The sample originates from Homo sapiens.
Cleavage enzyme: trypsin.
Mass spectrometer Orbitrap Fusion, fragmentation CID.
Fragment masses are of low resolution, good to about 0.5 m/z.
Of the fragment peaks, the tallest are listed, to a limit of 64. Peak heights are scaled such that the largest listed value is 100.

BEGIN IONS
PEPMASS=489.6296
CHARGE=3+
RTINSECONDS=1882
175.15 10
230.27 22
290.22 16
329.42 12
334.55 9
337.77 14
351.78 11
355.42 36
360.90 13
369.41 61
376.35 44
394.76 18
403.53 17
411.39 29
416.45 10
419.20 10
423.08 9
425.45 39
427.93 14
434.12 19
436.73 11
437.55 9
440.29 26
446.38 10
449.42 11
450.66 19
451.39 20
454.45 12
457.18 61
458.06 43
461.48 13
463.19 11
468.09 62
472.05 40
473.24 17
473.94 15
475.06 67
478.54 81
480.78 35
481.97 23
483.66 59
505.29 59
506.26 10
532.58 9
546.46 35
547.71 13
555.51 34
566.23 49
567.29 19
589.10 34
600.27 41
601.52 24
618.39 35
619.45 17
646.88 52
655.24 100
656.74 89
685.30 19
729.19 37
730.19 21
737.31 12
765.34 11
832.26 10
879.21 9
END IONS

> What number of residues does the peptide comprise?
Residue count: 8.

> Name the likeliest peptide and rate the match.
(+229.16)-RSQTFLEK(+229.16)
Probability correct: 99%

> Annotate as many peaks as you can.
351.78 b4++; 376.35 y1+; 416.45 b5-H2O++; 425.45 b5++; 434.12 y5++; 483.66 prec-H2O+++; 505.29 y2+; 506.26 y2+ isotope; 546.46 b7++; 618.39 y3+; 619.45 y3+ isotope; 765.34 y4+